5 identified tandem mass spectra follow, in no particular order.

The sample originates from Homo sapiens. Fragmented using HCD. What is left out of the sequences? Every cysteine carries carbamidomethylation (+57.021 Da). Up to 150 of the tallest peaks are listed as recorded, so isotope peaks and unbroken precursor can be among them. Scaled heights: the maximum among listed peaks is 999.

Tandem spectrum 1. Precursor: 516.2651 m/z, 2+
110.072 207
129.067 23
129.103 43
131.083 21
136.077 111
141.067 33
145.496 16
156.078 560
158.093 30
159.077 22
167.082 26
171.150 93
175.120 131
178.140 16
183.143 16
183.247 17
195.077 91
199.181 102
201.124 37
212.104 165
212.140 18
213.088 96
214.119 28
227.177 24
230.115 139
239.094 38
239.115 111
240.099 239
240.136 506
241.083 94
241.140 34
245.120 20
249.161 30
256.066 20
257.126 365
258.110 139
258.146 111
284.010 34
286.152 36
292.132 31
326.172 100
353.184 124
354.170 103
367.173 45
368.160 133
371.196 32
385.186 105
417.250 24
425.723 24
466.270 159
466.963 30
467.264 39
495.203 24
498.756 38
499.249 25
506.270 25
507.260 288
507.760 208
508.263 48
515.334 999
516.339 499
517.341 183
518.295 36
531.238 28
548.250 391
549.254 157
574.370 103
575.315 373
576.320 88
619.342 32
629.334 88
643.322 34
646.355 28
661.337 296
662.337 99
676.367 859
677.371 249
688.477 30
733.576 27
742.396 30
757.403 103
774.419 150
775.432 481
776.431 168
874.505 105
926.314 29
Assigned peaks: 156.078 -> y1 | 257.126 -> y2 | 385.186 -> y3 | 548.250 -> y4 | 661.337 -> y5 | 774.419 -> y6 | 258.110 -> b2 | 371.196 -> b3 | 239.115 -> y2-H2O | 367.173 -> y3-H2O | 368.160 -> y3-NH3 | 643.322 -> y5-H2O | 240.099 -> b2-H2O | 241.083 -> b2-NH3 | 353.184 -> b3-H2O | 354.170 -> b3-NH3 | 466.270 -> b4-H2O | 629.334 -> b5-H2O | 230.115 -> a2 | 507.260 -> p-H2O++ | 199.181 -> internal IL-CO | 227.177 -> internal IL | 292.132 -> internal YQ | 110.072 -> Imm-H | 136.077 -> Imm-Y | 507.760 -> p-H2O++ isotope | 508.263 -> p-H2O++ 2nd isotope | 549.254 -> y4 isotope | 662.337 -> y5 isotope
Call: QEILYQTH [0.99]
Precursor error: +7.1 ppm

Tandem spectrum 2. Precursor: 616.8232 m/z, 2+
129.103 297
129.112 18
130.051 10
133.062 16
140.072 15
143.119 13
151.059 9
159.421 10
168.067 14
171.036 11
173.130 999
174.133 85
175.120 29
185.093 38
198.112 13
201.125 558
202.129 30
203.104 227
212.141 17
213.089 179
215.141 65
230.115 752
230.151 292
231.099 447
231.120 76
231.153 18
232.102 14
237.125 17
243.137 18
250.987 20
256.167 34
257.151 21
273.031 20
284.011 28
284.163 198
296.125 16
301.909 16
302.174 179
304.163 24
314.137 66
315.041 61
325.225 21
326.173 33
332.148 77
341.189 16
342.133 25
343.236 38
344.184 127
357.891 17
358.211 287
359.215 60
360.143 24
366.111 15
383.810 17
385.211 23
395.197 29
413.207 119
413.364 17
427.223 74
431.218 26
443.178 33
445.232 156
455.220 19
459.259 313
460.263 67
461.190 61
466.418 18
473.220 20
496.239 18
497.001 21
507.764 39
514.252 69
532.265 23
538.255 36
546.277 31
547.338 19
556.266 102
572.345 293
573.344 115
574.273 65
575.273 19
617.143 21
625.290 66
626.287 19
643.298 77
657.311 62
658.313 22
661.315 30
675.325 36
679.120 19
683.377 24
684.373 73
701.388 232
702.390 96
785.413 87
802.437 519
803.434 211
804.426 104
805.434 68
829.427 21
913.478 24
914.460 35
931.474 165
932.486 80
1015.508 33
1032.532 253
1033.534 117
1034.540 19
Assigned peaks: 133.062 -> y1 | 230.115 -> y2 | 358.211 -> y3 | 459.259 -> y4 | 572.345 -> y5 | 701.388 -> y6 | 802.437 -> y7 | 931.474 -> y8 | 1032.532 -> y9 | 201.125 -> b2 | 302.174 -> b3 | 431.218 -> b4 | 532.265 -> b5 | 661.315 -> b6 | 213.089 -> y2-NH3 | 341.189 -> y3-NH3 | 683.377 -> y6-H2O | 785.413 -> y7-NH3 | 913.478 -> y8-H2O | 914.460 -> y8-NH3 | 1015.508 -> y9-NH3 | 507.764 -> y9-H2O++ | 284.163 -> b3-H2O | 413.207 -> b4-H2O | 514.252 -> b5-H2O | 643.298 -> b6-H2O | 173.130 -> a2 | 203.104 -> internal TE-CO | 212.141 -> internal TK-H2O | 215.141 -> internal LT | 230.151 -> internal TK | 231.099 -> internal TE | 243.137 -> internal EL | 314.137 -> internal TET-H2O | 325.225 -> internal LTK-H2O | 326.173 -> internal LTE-H2O | 332.148 -> internal TET | 342.133 -> internal ETE-H2O | 343.236 -> internal LTK | 344.184 -> internal LTE | 360.143 -> internal ETE | 445.232 -> internal LTET | 461.190 -> internal TETE | 174.133 -> a2 isotope | 202.129 -> b2 isotope | 231.120 -> y2 isotope | 231.153 -> internal TK isotope | 232.102 -> internal TE isotope | 359.215 -> y3 isotope | 460.263 -> y4 isotope | 573.344 -> y5 isotope | 702.390 -> y6 isotope | 803.434 -> y7 isotope | 1033.534 -> y9 isotope | 1034.540 -> y9 2nd isotope
Call: SLTETELTKPN [0.99]
Precursor error: +1.8 ppm

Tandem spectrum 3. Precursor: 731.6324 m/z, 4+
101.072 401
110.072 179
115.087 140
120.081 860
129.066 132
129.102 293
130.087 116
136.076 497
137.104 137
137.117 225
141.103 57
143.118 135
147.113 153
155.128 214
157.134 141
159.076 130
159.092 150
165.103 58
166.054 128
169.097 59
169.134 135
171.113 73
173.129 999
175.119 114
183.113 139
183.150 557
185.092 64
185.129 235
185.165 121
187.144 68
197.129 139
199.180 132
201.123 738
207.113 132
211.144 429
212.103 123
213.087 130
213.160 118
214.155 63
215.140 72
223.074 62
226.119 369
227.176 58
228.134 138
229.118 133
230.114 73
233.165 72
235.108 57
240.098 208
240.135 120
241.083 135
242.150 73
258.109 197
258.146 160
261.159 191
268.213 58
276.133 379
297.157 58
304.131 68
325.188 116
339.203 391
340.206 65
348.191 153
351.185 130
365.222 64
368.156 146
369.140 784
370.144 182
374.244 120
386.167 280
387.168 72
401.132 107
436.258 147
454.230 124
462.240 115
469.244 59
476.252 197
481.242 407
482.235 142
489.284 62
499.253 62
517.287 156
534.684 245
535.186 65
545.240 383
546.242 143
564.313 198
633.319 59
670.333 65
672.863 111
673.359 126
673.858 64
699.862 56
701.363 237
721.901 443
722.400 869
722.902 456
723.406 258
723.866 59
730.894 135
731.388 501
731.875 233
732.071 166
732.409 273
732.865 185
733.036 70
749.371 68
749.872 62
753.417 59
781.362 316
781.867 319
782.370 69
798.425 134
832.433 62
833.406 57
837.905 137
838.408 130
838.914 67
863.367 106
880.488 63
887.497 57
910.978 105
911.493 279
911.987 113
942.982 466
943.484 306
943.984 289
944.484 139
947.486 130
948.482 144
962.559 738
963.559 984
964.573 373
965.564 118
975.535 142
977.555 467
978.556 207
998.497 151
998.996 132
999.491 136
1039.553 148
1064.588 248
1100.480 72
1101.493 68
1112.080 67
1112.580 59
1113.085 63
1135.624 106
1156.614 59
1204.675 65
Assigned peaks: 166.054 -> y1 | 223.074 -> y2 | 545.240 -> y5 | 1100.480 -> y10 | 781.362 -> y14++ | 837.905 -> y15++ | 942.982 -> y17++ | 1112.080 -> y20++ | 201.123 -> b2 | 348.191 -> b3 | 476.252 -> b4 | 701.363 -> b6 | 798.425 -> b7 | 911.493 -> b8 | 1039.553 -> b9 | 159.076 -> y2-CH4SO | 481.242 -> y5-CH4SO | 749.371 -> y14-CH4SO++ | 910.978 -> y17-CH4SO++ | 998.497 -> y18-NH3++ | 183.113 -> b2-H2O | 173.129 -> a2 | 325.188 -> internal PVQ | 339.203 -> internal QPL | 436.258 -> internal PQPL | 564.313 -> internal PQPLQ | 101.072 -> Imm-Q | 110.072 -> Imm-H | 120.081 -> Imm-F | 340.206 -> internal QPL isotope | 546.242 -> y5 isotope | 749.872 -> y14-CH4SO++ isotope | 781.867 -> y14++ isotope | 782.370 -> y14++ 2nd isotope | 838.408 -> y15++ isotope | 838.914 -> y15++ 2nd isotope | 943.484 -> y17++ isotope | 943.984 -> y17++ 2nd isotope | 944.484 -> y17++ 3rd isotope | 998.996 -> y18-NH3++ isotope | 999.491 -> y18-NH3++ 2nd isotope | 1112.580 -> y20++ isotope | 1113.085 -> y20++ 2nd isotope
Call: SLFQPQPLQPLLPVQHPHHPSPPQGM[Oxidation] [0.90]
Precursor error: +1.4 ppm

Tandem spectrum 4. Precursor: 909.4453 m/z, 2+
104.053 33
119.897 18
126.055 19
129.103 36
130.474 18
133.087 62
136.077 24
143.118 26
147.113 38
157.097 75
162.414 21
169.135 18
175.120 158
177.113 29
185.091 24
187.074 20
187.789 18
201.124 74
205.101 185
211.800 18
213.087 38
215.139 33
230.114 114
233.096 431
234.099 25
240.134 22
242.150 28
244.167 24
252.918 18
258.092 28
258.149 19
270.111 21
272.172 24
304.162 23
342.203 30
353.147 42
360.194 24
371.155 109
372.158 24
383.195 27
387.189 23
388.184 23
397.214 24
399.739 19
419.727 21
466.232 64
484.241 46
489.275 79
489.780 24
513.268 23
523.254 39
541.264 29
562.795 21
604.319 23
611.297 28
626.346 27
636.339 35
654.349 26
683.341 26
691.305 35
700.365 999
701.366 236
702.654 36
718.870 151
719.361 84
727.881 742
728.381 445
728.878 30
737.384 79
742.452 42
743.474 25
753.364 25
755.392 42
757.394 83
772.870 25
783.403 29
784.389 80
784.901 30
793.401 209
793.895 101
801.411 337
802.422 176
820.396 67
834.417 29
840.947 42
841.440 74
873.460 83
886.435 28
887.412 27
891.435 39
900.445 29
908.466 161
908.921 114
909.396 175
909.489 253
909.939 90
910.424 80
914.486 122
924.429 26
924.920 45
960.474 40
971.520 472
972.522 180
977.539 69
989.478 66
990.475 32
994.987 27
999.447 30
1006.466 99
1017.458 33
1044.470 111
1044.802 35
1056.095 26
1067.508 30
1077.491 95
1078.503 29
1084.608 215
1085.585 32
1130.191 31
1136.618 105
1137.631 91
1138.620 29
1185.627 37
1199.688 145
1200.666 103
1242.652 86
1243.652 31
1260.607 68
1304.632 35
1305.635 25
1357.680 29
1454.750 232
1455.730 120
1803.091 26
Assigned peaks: 175.120 -> y1 | 304.162 -> y2 | 700.365 -> y6 | 801.411 -> y7 | 914.486 -> y8 | 971.520 -> y9 | 1084.608 -> y10 | 1185.627 -> y11 | 1242.652 -> y12 | 1357.680 -> y13 | 1454.750 -> y14 | 727.881 -> y14++ | 793.401 -> y15++ | 233.096 -> b2 | 1017.458 -> b10 | 388.184 -> y3-NH3 | 683.341 -> y6-NH3 | 783.403 -> y7-H2O | 784.389 -> y7-NH3 | 718.870 -> y14-H2O++ | 719.361 -> y14-NH3++ | 784.901 -> y15-NH3++ | 999.447 -> b10-H2O | 205.101 -> a2 | 989.478 -> a10 | 900.445 -> p-H2O++ | 185.091 -> internal PD-CO | 213.087 -> internal PD | 215.139 -> internal TL | 270.111 -> internal PDG | 371.155 -> internal PDGT | 387.189 -> internal DGTL | 484.241 -> internal PDGTL | 541.264 -> internal PDGTLG | 104.053 -> Imm-M | 234.099 -> b2 isotope | 372.158 -> internal PDGT isotope | 701.366 -> y6 isotope | 728.381 -> y14++ isotope | 728.878 -> y14++ 2nd isotope | 793.895 -> y15++ isotope | 972.522 -> y9 isotope | 990.475 -> a10 isotope | 1243.652 -> y12 isotope
Call: TMMPDGTLGLTPPTTER [0.99]
Precursor error: +3.4 ppm

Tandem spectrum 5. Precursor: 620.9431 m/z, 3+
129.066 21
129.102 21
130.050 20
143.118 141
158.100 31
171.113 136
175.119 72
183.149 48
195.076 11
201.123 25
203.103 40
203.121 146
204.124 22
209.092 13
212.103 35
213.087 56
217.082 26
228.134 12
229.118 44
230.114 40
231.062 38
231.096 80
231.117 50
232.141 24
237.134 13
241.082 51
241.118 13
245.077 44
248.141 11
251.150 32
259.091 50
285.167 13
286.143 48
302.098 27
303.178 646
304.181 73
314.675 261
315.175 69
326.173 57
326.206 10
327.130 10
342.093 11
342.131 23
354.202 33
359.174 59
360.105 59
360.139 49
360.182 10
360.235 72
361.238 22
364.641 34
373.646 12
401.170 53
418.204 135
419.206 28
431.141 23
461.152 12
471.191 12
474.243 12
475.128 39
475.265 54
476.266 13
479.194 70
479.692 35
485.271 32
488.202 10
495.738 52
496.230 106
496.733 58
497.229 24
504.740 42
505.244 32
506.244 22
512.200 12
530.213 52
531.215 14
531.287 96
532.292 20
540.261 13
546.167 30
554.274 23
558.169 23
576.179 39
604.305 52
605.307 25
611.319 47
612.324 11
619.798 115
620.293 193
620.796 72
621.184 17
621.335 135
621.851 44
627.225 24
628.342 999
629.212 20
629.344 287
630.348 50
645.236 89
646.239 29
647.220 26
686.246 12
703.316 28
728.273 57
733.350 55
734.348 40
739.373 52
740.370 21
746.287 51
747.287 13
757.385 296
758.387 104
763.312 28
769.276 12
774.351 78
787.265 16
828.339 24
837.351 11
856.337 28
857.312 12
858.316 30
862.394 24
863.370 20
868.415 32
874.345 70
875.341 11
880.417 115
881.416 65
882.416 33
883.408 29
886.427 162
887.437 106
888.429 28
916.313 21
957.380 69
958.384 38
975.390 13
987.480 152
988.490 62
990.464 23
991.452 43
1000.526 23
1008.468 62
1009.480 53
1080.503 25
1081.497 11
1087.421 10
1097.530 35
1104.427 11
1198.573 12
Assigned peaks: 175.119 -> y1 | 303.178 -> y2 | 418.204 -> y3 | 531.287 -> y4 | 628.342 -> y5 | 314.675 -> y5++ | 757.385 -> y6 | 886.427 -> y7 | 987.480 -> y8 | 171.113 -> b2 | 286.143 -> b3 | 401.170 -> b4 | 530.213 -> b5 | 645.236 -> b6 | 746.287 -> b7 | 874.345 -> b8 | 975.390 -> b9 | 1104.427 -> b10 | 285.167 -> y2-H2O | 611.319 -> y5-NH3 | 739.373 -> y6-H2O | 868.415 -> y7-H2O | 1097.530 -> y9-H2O | 1198.573 -> y10-H2O | 837.351 -> y14-NH3++ | 512.200 -> b5-H2O | 627.225 -> b6-H2O | 728.273 -> b7-H2O | 856.337 -> b8-H2O | 857.312 -> b8-NH3 | 957.380 -> b9-H2O | 143.118 -> a2 | 201.123 -> internal LD-CO | 203.103 -> internal TE-CO | 212.103 -> internal TQ-H2O | 213.087 -> internal TE-H2O | 217.082 -> internal DT | 229.118 -> internal LD | 230.114 -> internal TQ | 231.062 -> internal DD | 231.096 -> internal TE | 241.082 -> internal EE-H2O | 245.077 -> internal DE | 259.091 -> internal EE | 302.098 -> internal ADD | 326.173 -> internal PLD | 342.093 -> internal DDE-H2O | 342.131 -> internal TEE-H2O | 360.105 -> internal DDE | 360.139 -> internal TEE | 431.141 -> internal ADDE | 461.152 -> internal DEDT | 475.128 -> internal DDED | 488.202 -> internal QTEE | 304.181 -> y2 isotope | 315.175 -> y5++ isotope | 419.206 -> y3 isotope | 531.215 -> b5 isotope | 532.292 -> y4 isotope | 612.324 -> y5-NH3 isotope | 629.344 -> y5 isotope | 630.348 -> y5 2nd isotope | 646.239 -> b6 isotope | 747.287 -> b7 isotope | 758.387 -> y6 isotope | 875.341 -> b8 isotope | 887.437 -> y7 isotope | 958.384 -> b9-H2O isotope | 988.490 -> y8 isotope
Call: VADDEDTQTEEPLDQR [0.99]
Precursor error: +2.9 ppm